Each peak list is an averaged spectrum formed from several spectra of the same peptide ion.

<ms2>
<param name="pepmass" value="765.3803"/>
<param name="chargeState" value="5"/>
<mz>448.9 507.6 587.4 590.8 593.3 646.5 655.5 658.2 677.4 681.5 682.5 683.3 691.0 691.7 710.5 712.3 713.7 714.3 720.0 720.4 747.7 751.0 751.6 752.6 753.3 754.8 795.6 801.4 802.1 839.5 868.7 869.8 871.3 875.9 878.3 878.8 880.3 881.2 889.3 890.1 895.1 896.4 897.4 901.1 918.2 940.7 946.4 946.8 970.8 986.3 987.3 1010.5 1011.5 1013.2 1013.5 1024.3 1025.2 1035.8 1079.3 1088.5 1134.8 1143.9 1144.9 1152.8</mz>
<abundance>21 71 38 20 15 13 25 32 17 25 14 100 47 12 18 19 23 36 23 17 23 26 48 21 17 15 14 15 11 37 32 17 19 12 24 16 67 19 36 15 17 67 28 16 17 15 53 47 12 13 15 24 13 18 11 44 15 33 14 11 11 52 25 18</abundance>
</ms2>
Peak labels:
- 683.3: y18^3
- 896.4: y7
- 946.4: y25^3
- 1024.3: y18^2
- 889.3: b16^2
- 897.4: y7 M+1
- 655.5: y11^2
- 1010.5: y8
- 448.9: y7^2
- 1152.8: b21^2
- 1011.5: y8 M+1
Ranking:
#1 EGKPVYISLPHFLHASPDVSEPIEGLNPNEDEHR	0.90
Mods: none
Chemical formula: C170H256N46O55
Calculated mass: 3821.8649 Da
Backbone bonds with an ion: 6 of 33
From protein: Platelet glycoprotein 4 (Cd36, Q07969)
Residues: 335-368
Organism: Rattus norvegicus
Stretches of unproven order: E1-L9, P10-S16, P17-E21, P22-I23, E24-L26, P28-R34

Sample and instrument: Sample from Rattus norvegicus. Precursor fragmentation: CID. Fragment m/z values are accurate only to about 0.5.